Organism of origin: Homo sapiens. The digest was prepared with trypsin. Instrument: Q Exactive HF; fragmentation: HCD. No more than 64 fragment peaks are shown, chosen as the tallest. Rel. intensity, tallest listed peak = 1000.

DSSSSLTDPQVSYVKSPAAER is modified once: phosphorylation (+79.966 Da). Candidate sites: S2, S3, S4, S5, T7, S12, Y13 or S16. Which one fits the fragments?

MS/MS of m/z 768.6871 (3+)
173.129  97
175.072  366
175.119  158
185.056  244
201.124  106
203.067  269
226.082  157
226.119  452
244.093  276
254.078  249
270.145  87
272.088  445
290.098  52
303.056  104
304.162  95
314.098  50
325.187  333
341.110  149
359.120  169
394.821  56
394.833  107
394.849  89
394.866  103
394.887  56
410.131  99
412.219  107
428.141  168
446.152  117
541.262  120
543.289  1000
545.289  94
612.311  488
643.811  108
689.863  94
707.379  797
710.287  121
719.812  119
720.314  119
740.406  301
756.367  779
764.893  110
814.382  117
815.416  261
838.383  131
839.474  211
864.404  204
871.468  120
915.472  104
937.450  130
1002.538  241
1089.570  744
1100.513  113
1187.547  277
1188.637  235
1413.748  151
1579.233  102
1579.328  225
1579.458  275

Result: site S16, DSSSSLTDPQVSYVKS(+79.97)PAAER. A modification at S16 accounts for y6 at 710.287, y7 at 838.383 and y8 at 937.450, whereas one at Y13 does not. Fits S16, not S12: y6 at 710.287, y7 at 838.383 and y8 at 937.450. S16 accounts for y13++ at 756.367, y7 at 838.383 and y10 at 1187.547, which T7 cannot do.

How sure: very high, 99%
Marked peaks:
  173.13 internal SL-CO
  175.07 a2
  175.12 y1
  185.06 b2-H2O
  201.12 internal SL
  203.07 b2
  226.12 internal PQ
  272.09 b3-H2O
  290.10 b3
  304.16 y2
  325.19 internal PQV
  359.12 b4-H2O
  412.22 internal PQVS
  446.15 b5-H2O
  543.29 y5
  545.29 y10-H3PO4++
  612.31 y6-H3PO4
  643.81 y11++
  707.38 y13-H3PO4++
  710.29 y6
  740.41 y7-H3PO4
  756.37 y13++
  764.89 y14-H3PO4++
  815.42 y15-H3PO4++
  838.38 y7
  839.47 y8-H3PO4
  864.40 y15++
  915.47 y17-H3PO4++
  937.45 y8
  1002.54 y9-H3PO4
  1089.57 y10-H3PO4
  1100.51 y9
  1187.55 y10
  1188.64 y11-H3PO4
  1413.75 y13-H3PO4